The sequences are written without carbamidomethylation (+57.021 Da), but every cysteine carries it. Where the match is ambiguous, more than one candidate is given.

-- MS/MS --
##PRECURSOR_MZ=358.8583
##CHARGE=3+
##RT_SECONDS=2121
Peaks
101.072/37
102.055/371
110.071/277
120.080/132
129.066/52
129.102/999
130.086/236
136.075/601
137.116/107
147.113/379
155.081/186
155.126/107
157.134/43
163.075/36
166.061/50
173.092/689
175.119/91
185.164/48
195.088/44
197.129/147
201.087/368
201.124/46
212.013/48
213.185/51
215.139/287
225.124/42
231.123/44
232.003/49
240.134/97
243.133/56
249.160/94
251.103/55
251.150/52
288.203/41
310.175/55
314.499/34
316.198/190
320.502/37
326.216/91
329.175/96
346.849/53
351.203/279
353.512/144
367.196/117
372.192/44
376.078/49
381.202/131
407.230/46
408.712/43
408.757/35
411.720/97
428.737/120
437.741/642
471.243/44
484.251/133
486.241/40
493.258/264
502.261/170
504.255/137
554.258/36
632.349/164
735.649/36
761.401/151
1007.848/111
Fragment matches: 147.113 (y1 +K) | 310.175 (y2 +Y) | 367.196 (y3 +G) | 504.255 (y4 +H) | 632.349 (y5 +K) | 381.202 (y6++ +E) | 437.741 (y7++ +L) | 502.261 (y8++ +E) | 201.087 (b2 +AE) | 129.102 (y1-H2O) | 130.086 (y1-NH3) | 486.241 (y4-H2O) | 372.192 (y6-H2O++) | 428.737 (y7-H2O++) | 493.258 (y8-H2O++) | 173.092 (a2) | 195.088 (int HG) | 215.139 (int EL-CO) | 225.124 (int EL-H2O) | 243.133 (int EL) | 102.055 (imm(E)) | 110.071 (imm(H)) | 136.075 (imm(Y))
Putative IDs:
1. AELEKHGYK (99%)
Mods: none | Molecular formula: C48H75N13O15 | Calculated monoisotopic mass: 1073.5506 Da | Protein: 26S proteasome complex subunit SEM1 (SEM1, P60896) | Taxon: Homo sapiens

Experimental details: The biological material was derived from Homo sapiens. FFPE tissue protein extraction, Super-SILAC spike-in standard, FASP digestion, SAX fractionation into 6 fractions, LC-MS/MS on Q Exactive. Sample details: material: prostate tissue (FFPE); method: Super-SILAC spike-in, Q Exactive; extract: whole cell protein extract, FASP, SAX fractionated. Digestion enzyme: trypsin. The experiment used HCD for fragmentation.